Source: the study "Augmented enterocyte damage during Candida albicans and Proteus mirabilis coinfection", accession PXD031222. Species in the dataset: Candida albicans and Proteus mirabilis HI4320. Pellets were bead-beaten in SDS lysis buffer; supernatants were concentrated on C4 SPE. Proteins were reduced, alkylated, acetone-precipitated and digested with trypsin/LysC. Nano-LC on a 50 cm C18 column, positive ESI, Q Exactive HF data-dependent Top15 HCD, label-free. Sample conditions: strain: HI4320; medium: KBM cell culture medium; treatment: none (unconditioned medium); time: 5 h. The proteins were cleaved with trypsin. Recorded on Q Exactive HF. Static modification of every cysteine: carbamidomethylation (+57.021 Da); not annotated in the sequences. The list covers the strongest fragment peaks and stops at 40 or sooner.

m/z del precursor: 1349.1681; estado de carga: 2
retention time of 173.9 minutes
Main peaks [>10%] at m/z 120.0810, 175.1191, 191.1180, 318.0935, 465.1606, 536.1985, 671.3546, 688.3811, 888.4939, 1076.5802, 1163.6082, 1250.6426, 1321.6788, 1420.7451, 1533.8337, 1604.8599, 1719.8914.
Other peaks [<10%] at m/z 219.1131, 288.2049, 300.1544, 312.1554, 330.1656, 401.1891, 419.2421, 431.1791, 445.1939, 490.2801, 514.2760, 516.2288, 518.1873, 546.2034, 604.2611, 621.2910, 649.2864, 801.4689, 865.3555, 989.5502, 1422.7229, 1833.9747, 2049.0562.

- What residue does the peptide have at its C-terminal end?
  R, arginine.

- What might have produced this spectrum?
  AFSDDIDTLDALVASSSTSIPTAMLR
Confidence: 0.99
Other candidates: none

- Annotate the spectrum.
  120.0810 → imm F
175.1191 → y1
191.1180 → a2
219.1131 → b2
288.2049 → y2
300.1544 → internal LDA
312.1554 → internal IDT-H2O
318.0935 → internal SDD
330.1656 → internal IDT
419.2421 → y3
431.1791 → internal SDDI
445.1939 → internal DIDT
465.1606 → internal FSDD
490.2801 → y4
518.1873 → b5-H2O
536.1985 → b5
621.2910 → a6
649.2864 → b6
671.3546 → y6-NH3
688.3811 → y6
801.4689 → y7
865.3555 → b8
888.4939 → y8
989.5502 → y9
1076.5802 → y10
1163.6082 → y11
1250.6426 → y12
1321.6788 → y13
1420.7451 → y14
1533.8337 → y15
1604.8599 → y16
1719.8914 → y17
2049.0562 → y20

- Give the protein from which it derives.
  Glycine dehydrogenase (decarboxylating) (gcvP, B4F0N7, Proteus mirabilis), residues 444 to 469.